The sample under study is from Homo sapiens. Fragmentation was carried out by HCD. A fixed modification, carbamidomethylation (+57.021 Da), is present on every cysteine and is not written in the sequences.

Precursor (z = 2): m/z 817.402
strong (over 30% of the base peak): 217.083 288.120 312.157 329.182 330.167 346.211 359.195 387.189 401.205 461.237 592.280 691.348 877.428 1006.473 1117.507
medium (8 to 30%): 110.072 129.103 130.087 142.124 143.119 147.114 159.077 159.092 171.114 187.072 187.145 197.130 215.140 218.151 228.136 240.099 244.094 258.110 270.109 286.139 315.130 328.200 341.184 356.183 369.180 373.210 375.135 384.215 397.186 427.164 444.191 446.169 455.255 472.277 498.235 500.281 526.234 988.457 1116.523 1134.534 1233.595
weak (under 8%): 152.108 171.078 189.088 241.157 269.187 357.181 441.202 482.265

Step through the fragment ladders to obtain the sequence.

For precursor m/z 817.402 and charge 2+: neutral mass 1632.789 Da.

Here is the y series, read from the C-terminus and starting from water plus a proton (19.018):
y1 147.114: +128.096 = K
y2 218.151: +71.037 = A
y3 346.211: +128.060 = Q
y4 461.237: +115.026 = maybe D
y5 592.280: +131.043 = M
y6 691.348: +99.068 = V
y7 877.428: +186.080 = W
y8 1006.473: +129.045 = E
y9 1134.534: +128.061 = Q
y10 1233.595: +99.061 = V
From the end of the y ladder to the whole peptide (MH+): 400.20 = an unresolved gap

Take a proton (1.007) as the start and read the b series from the N-terminus:
b2 215.140: +214.133 = a mass that would fit L/I + T
b3 330.167: +115.027 = D
b4 401.205: +71.038 = A

From these steps alone: {214.133}DAVQEWVM{115.026}QAK.

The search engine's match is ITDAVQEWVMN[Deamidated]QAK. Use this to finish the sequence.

- IT: calculated 214.132, observed 214.133
- N[Deamidated]: calculated 115.027, observed 115.026
Total: 1632.782 Da calculated, 1632.789 Da from the precursor.

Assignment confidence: almost certain
Assigned peaks:
y1	147.114
y2	218.151
y3	346.211
y4	461.237
y5	592.280
y6	691.348
y7	877.428
y8	1006.473
y9	1134.534
y10	1233.595
b2	215.140
b3	330.167
b4	401.205
y1-H2O	129.103
y1-NH3	130.087
y3-H2O	328.200
y3-NH3	329.182
y8-H2O	988.457
y9-H2O	1116.523
y9-NH3	1117.507
b2-H2O	197.130
b3-H2O	312.157
b5-H2O	482.265
a2	187.145
a4	373.210
int(AV-CO)	143.119
int(DA-CO)	159.077
int(AV)	171.114
int(DA)	187.072
int(TD-CO)	189.088
int(TD)	217.083
int(VQ)	228.136
int(QE-H2O)	240.099
int(N[Deamidated]Q)	244.094
int(QE)	258.110
int(TDA-H2O)	270.109
int(DAV)	286.139
int(TDA)	288.120
int(N[Deamidated]QA)	315.130
int(VQE)	357.181
int(MN[Deamidated]Q)	375.135
int(TDAV)	387.189
int(QEW)	444.191
int(MN[Deamidated]QA)	446.169
W immonium	159.092